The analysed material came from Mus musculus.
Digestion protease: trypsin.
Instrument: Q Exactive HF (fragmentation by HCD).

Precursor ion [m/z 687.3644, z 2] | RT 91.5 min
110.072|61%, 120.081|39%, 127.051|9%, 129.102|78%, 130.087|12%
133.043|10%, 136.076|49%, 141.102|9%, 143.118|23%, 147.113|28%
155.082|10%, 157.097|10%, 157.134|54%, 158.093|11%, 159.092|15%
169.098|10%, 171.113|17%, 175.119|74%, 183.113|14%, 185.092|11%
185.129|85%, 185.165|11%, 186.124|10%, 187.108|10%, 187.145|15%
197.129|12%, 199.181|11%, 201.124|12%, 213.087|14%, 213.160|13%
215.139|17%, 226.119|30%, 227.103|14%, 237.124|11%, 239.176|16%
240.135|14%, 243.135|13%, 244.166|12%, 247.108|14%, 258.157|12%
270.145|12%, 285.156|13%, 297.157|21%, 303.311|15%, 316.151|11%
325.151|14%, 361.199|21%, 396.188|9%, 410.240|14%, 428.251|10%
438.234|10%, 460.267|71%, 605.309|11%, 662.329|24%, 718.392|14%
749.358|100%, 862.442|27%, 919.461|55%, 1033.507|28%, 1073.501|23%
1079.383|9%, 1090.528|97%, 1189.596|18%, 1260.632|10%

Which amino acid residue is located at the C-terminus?
Residue: arginine (R).

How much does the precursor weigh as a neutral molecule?
1372.714 Da, which is the difference m/z − 1.00728 multiplied by 2.

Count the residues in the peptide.
It contains 13 residues.

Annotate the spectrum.
int. VG-CO (129.102), int. AV-CO (143.118), int. VG (157.097), a2 (157.134), y1-NH3 (158.093), immonium W (159.092), int. AV (171.113), y1 (175.119), int. LS-H2O (183.113), b2 (185.129), int. LS (201.124), int. NGL (285.156), y2 (361.199), b5-NH3 (438.234), y3 (460.267), y5 (662.329), y6 (749.358), y7 (862.442), y8 (919.461), y9 (1033.507), y10-NH3 (1073.501), y10 (1090.528), y11 (1189.596), y12 (1260.632)

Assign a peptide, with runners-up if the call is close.
- LAVGNGLSSDVWR - 99%

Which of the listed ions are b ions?
b2.

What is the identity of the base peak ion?
Peak at m/z 749.358, assigned y6: the last 6 residues (SSDVWR), charge 1+.

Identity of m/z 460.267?
m/z 460.267 represents y3, namely the last 3 residues (VWR), charge 1+.